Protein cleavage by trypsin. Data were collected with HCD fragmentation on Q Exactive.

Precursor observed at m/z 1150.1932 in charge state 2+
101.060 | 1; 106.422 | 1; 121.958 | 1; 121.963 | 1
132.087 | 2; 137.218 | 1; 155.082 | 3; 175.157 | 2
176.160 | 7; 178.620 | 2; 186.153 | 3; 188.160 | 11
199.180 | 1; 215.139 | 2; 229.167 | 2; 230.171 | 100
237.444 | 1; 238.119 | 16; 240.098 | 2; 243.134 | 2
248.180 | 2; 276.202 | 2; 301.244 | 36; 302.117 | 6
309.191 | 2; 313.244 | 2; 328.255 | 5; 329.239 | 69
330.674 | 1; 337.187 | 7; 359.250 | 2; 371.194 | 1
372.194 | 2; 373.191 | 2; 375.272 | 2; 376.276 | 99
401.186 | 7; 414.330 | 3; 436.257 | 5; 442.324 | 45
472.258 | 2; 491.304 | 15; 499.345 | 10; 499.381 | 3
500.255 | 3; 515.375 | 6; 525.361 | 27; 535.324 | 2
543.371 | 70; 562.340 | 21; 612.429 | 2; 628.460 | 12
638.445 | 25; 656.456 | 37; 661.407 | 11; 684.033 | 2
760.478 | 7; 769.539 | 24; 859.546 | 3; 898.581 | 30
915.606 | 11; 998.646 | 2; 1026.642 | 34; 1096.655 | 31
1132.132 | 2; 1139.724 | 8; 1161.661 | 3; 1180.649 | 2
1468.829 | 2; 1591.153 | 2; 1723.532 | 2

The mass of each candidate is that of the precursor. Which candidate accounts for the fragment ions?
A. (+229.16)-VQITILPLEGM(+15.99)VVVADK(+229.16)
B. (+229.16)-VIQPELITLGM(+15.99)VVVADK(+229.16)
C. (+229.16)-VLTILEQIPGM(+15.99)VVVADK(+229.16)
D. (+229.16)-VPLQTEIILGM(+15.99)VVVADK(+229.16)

Selected: C, (+229.16)-VLTILEQIPGM(+15.99)VVVADK(+229.16).

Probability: 0.99
What each peak is:
155.08  internal-PG
215.14  internal-LT
230.17  whole tag
243.13  internal-LE
301.24  a1+
302.12  internal-PGM(+15.99)
329.24  b1+
359.25  y1-NH3+
371.19  internal-LEQ
376.28  y1+
401.19  internal-PGM(+15.99)V
414.33  a2+
442.32  b2+
491.30  y2+
500.26  internal-PGM(+15.99)VV
515.38  a3+
525.36  b3-H2O+
543.37  b3+
562.34  y3+
628.46  a4+
638.45  b4-H2O+
656.46  b4+
661.41  y4+
760.48  y5+
769.54  b5+
859.55  y6+
898.58  b6+
998.65  a7+
1026.64  b7+
1096.66  y9-CH4SO+
1139.72  b8+